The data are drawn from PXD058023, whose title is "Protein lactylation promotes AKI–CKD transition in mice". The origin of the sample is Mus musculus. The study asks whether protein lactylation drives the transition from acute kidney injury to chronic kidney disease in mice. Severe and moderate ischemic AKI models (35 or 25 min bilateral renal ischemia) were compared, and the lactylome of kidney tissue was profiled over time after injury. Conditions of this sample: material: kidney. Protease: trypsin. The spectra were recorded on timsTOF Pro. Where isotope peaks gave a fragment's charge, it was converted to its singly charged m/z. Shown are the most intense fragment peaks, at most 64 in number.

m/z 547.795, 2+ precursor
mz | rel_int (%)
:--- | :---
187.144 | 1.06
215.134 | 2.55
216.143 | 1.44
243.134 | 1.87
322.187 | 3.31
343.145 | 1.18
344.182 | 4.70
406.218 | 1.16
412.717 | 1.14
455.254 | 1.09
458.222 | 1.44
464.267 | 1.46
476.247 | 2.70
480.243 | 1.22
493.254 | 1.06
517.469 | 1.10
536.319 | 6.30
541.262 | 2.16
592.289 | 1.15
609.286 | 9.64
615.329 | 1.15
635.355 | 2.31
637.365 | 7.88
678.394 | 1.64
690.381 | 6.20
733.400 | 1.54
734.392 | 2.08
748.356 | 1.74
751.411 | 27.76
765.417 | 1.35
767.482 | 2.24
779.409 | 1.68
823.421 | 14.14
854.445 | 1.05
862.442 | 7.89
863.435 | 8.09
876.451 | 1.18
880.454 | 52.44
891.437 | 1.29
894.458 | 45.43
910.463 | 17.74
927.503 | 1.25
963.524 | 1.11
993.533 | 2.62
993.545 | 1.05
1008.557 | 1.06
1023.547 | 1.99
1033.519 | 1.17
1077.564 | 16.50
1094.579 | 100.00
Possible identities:
#1 TLENTK[+86.0368]FR, probability 0.90
Molecular formula: C48H79N13O16 | Calculated mass: 1093.5768 Da | Precursor neutral mass: 1093.575 Da | Residues the ladder does not order: F7-R8
Matched peaks: y2 (322.187); y3 (536.319); y4 (637.365); y5 (751.411); y6 (880.454); y7 (993.533); b3 (344.182); b4 (458.222); y5-18 (733.400); y5-17 (734.392); y6-18 (862.442); y6-17 (863.435); b5-18 (541.262); a2 (187.144); prec (1094.579)